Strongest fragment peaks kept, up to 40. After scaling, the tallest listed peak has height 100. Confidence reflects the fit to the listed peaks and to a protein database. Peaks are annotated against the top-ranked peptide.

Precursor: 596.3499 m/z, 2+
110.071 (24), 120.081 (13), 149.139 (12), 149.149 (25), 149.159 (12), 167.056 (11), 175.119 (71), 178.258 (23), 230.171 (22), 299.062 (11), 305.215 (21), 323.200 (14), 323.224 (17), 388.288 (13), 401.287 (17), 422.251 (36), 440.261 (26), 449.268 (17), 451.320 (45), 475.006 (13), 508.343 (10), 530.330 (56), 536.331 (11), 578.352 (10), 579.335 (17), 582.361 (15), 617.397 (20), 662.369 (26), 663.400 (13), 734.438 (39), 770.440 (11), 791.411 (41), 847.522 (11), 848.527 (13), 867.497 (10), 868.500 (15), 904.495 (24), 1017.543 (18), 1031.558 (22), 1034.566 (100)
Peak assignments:
175.119 y1 +R
401.287 y3 +LL
530.330 y4 +E
662.369 b3 +[+304.2071]-LED
791.411 b4 +E
904.495 b5 +L
305.215 intact tag
Match: [+304.2071]-LEDELLR [75%]; else [+304.2071]-LEDEILR [10%]; else anything else [15%]
The I/L forms fit the peaks equally well.
Precursor neutral mass: 1190.685 Da

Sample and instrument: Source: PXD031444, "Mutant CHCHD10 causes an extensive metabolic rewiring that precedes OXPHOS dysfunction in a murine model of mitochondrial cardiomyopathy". The sample was prepared from Mus musculus. Conditions of this sample: material: heart. The proteins were cleaved with trypsin. Acquired on Orbitrap Fusion Lumos with HCD.